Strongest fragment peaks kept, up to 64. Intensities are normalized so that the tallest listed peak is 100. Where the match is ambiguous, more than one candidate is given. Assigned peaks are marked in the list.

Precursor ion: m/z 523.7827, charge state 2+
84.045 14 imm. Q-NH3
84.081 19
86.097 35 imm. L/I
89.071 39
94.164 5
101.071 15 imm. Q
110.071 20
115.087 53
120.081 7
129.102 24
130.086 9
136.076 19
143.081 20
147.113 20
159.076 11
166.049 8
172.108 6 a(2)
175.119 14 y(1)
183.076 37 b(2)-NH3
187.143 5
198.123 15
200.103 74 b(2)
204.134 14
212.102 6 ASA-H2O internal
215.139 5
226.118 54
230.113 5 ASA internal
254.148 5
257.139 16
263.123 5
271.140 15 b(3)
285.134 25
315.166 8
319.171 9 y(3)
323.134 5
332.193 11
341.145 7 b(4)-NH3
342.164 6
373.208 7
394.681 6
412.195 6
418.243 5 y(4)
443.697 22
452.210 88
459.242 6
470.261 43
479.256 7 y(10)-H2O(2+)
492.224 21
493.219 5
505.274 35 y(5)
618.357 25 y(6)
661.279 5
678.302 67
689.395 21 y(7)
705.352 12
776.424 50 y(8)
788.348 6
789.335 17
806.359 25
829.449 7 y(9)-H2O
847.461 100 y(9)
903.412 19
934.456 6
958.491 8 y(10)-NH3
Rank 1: AQASAISVGSR
Confidence: 99%
PTMs: none
Theoretical neutral mass: 1045.5516 Da
Mass error: -0.7 ppm
Intensity explained: 39%
Cleavages seen: 8 of 10
Protein match: Tubulin-folding cofactor B (Tbcb, Q9D1E6)
Taxon: Mus musculus
Observed mass: 1045.551 Da
Probable second peptide in the scan: AAPQWC(cam)QGK/2 at m/z 523.25, with b(2) 143.081, y(1) 147.113, y(2) 204.134, y(3) 332.193, y(4) 492.224, y(5) 678.302, y(6) 806.359, y(7) 903.412

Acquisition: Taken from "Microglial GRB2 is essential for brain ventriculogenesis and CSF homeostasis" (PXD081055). Sample organism: Mus musculus. Sample conditions: material: whole brain; genotype: wild type (Grb2 fl/fl control). Digest: trypsin. Recorded with HCD fragmentation (instrument: Q Exactive Plus).